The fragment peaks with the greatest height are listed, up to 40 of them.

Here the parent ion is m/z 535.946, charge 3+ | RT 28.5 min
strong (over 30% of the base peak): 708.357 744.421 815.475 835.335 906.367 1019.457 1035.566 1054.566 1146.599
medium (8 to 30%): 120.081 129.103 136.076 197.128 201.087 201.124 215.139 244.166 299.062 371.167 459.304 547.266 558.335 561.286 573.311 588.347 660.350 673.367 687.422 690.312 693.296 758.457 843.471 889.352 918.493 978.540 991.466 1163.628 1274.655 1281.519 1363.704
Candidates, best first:
* ELAEQGYAGVE(cam)VRK - 45%
* ELAEQGYAGVEVRK(cam) - 5%
Positional isomers that this scan does not fully resolve.
Ions assigned for the first candidate:
m/z 129.103: y1-H2O
m/z 136.076: Y immonium
m/z 215.139: a2
m/z 573.311: y10-H2O^2
m/z 588.347: y4
m/z 687.422: y5
m/z 815.475: y7
m/z 978.540: y8
m/z 1035.566: y9
m/z 1146.599: y10-NH3
m/z 1163.628: y10
m/z 1274.655: y11-H2O
m/z 1363.704: y12

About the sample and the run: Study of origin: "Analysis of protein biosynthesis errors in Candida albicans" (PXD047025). Source organism: Candida albicans. Sample details: strain: T0; genotype: wild type; material: cells; medium: YPD; time: exponential phase (OD 1.0-1.5). Protease: trypsin. MS instrument: Q Exactive.